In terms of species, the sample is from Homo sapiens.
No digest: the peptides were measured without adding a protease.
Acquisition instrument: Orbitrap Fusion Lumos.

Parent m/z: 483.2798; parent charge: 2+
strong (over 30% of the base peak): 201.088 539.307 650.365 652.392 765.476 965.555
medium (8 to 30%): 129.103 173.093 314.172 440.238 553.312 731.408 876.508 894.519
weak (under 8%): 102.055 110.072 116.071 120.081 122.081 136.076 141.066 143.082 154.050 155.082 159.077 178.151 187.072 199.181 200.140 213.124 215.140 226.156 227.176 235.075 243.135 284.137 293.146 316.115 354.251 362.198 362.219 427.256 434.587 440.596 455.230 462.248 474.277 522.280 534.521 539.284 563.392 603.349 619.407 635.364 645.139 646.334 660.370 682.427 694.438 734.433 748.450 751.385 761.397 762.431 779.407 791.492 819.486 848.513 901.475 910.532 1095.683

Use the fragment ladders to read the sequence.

Charge 2+ and m/z 483.2798 put the neutral mass of the precursor at 964.545 Da.

y series read C-terminus first; origin at water plus a proton (19.018):
y? 284.137: +265.119 = a gap that may be H + Q (this step gives no order)
y? 440.238: +156.101 = R
y? 539.307: +99.069 = V
y? 652.392: +113.085 = L/I
y? 765.476: +113.084 = L/I
y? 894.519: +129.043 = E
MH+ exceeds the last y ion by 71.03, corresponding to A

Here is the b series, read from the N-terminus and starting from a proton (1.007):
b2 201.088: +200.081 = a gap that may be A + E, or C + P (this step gives no order)
b3 314.172: +113.084 = L/I
b4 427.256: +113.084 = L/I
b6 682.427: +255.171 = a gap that may be R + V (this step gives no order)
b7 819.486: +137.059 = H
b8 876.508: +57.022 = G
Step from the last b ion to MH+ less water: 71.03 = A

Answer: the peptide is AELLVRHGA, with calculated mass 964.545 Da. Note that the steps do not separate L from I.

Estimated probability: 0.99
Ion assignments: 765.476 (y7), 965.555 (precursor), 652.392 (y6), 539.307 (y5), 201.088 (b2), 894.519 (y8), 173.093 (a2), 314.172 (b3), 876.508 (b8), 440.238 (y4), 682.427 (b6), 819.486 (b7), 110.072 (Imm-H), 284.137 (y3), 102.055 (Imm-E), 791.492 (a7), 427.256 (b4), 199.181 (internal LL-CO), 848.513 (a8), 748.450 (y7-NH3), 635.364 (y6-NH3), 215.140 (internal EL-CO), 522.280 (y5-NH3), 243.135 (internal EL), 474.277 (precursor-H2O²⁺), 227.176 (internal LL)